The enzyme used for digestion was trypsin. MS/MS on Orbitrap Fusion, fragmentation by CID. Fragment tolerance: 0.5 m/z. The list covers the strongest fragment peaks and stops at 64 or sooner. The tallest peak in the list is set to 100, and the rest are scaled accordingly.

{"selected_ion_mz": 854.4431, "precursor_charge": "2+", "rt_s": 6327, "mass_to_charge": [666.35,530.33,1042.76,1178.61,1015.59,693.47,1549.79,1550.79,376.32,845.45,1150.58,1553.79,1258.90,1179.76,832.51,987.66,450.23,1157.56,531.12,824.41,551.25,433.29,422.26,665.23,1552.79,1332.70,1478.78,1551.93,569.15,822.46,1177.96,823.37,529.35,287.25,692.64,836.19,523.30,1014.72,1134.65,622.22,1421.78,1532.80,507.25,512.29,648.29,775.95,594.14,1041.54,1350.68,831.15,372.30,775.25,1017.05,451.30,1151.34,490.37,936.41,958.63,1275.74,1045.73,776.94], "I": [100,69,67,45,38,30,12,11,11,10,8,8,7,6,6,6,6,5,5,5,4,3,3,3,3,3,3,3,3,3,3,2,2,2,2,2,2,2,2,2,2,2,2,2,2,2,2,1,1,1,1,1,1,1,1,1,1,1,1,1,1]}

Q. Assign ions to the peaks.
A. b4 666.35 | y3 530.33 | y6 1042.76 | b7 1178.61 | b6 1015.59 | y4 693.47 | y1 376.32 | precursor-H2O^2+ 845.45 | a7 1150.58 | y8 1258.90 | b7 iso1 1179.76 | b2 450.23 | y7 1157.56 | a5 824.41 | b3 551.25 | y2 433.29 | a2 422.26 | b9 1332.70 | b1 287.25 | b2 iso1 451.30

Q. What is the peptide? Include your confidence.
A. {"[TMT6plex]-GYTDWYYPGK[TMT6plex]": 0.99}

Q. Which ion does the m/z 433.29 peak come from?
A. The signal at m/z 433.29 corresponds to y2, namely the last 2 residues (GK), charge 1+.

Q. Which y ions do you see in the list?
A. y1, y2, y3, y4, y6, y7 and y8.